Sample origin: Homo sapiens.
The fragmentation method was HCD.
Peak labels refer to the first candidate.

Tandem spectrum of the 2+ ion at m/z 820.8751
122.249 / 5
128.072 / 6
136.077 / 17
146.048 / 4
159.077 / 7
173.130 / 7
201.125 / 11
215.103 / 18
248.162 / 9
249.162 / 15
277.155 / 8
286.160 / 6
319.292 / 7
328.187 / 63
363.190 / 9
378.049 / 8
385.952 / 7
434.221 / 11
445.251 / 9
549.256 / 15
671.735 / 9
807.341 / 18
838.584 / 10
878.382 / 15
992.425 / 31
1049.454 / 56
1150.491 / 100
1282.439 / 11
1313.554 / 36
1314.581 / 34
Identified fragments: 248.162 y2 +TK; 363.190 y3 +D; 434.221 y4 +A; 549.256 y5 +D; 807.341 y7 +EE; 878.382 y8 +A; 992.425 y9 +N; 1049.454 y10 +G; 1150.491 y11 +T; 1313.554 y12 +Y; 215.103 b2 +VD; 328.187 b3 +L; 159.077 TG internal; 249.162 LY-CO internal; 277.155 LY internal; 136.077 imm(Y)
Peptide call: VDLYTGNAEEDADTK (99%)
Chemical formula: C68H105N17O30
Theoretical neutral mass: 1639.7213 Da
Share of listed intensity explained: 76%
Residues the ladder does not order: V1-D2, T14-K15